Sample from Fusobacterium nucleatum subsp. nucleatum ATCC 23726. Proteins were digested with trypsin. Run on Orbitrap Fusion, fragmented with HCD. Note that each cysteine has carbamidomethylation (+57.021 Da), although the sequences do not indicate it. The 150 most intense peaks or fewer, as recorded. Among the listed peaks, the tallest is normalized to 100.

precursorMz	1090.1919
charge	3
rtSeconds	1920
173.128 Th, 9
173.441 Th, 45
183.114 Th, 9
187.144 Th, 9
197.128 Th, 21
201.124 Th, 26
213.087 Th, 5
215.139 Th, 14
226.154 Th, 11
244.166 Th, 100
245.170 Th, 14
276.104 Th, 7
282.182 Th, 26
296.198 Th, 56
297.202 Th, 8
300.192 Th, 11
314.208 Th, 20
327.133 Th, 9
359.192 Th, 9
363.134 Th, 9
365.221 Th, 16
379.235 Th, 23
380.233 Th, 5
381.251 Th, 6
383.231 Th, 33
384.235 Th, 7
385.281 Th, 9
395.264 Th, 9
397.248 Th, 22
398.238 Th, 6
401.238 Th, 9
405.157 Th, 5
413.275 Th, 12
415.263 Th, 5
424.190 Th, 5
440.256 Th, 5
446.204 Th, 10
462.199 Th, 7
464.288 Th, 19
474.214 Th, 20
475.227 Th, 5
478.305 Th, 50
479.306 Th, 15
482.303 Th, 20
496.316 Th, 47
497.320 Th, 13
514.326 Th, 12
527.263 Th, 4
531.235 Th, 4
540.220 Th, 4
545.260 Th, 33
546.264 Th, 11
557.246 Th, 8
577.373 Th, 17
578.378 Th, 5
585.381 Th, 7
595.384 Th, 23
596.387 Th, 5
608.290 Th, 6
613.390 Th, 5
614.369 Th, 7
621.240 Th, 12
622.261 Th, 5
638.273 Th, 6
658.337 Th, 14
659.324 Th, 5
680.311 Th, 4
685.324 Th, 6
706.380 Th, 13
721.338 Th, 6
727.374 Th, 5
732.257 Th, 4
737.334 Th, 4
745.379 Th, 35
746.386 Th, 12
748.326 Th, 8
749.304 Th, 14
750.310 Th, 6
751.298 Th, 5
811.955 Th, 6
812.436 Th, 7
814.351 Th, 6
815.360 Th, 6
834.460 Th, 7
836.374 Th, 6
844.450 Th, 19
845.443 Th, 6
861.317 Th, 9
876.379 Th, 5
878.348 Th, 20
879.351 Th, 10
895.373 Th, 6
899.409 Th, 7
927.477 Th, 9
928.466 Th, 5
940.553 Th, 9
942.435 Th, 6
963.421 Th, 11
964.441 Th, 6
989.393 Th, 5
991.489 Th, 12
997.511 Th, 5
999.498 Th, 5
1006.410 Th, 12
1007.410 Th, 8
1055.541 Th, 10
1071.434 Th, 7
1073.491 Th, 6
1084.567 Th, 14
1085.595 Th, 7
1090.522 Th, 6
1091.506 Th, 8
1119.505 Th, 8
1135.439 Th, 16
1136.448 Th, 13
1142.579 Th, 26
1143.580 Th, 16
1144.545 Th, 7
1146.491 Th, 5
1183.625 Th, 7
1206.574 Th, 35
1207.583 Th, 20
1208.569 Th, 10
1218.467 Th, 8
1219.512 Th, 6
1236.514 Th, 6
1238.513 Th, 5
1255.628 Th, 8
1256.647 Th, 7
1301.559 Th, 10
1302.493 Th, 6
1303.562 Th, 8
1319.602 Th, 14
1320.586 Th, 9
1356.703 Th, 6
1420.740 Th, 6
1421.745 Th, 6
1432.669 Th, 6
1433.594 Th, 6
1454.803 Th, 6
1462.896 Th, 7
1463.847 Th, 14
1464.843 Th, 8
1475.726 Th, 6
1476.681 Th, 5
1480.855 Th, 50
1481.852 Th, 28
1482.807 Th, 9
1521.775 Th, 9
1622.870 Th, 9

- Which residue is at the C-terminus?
  K (lysine).

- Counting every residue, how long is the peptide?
  It contains 29 residues.

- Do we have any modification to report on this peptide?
  Yes. To be listed: oxidation on M11 and oxidation on M21.

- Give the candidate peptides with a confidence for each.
  ITVVTVPDNFM(ox)QEQETTISQM(ox)VSLADDPK (99%)

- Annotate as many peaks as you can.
  244.17: y2
359.19: y3
474.21: y4
545.26: y5
658.34: y6
745.38: y7
844.45: y8
991.49: y9
1206.57: y11
1521.78: y14
215.14: b2
314.21: b3
413.28: b4
514.33: b5
613.39: b6
226.15: y2-18
727.37: y7-18
927.48: y9-64
1055.54: y10-64
1142.58: y11-64
1356.70: y13-64
1319.60: y23-18(2+)
197.13: b2-18
296.20: b3-18
395.26: b4-18
496.32: b5-18
595.38: b6-18
187.14: a2
385.28: a4
282.18: int(TVV-18)
300.19: int(TVV)
327.13: int(PDN)
363.13: int(SQM(ox))
397.25: int(VTVP)
401.24: int(TVVT)
621.24: int(PDNFM(ox))
245.17: y2 13C
297.20: b3-18 13C
497.32: b5-18 13C
546.26: y5 13C
596.39: b6-18 13C
746.39: y7 13C
1143.58: y11-64 13C
1207.58: y11 13C

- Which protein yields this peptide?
  Periplasmic binding protein domain-containing protein (HMPREF0397_1756, D5REX1), residues 83 to 111.

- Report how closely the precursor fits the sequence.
  Calculated m/z: 1090.1915; error: +0.4 ppm.

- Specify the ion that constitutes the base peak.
  m/z 244.166 is assigned as y2, that is, the last 2 residues (PK), charge 1+.

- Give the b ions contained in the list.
  b2, b3, b4, b5 and b6.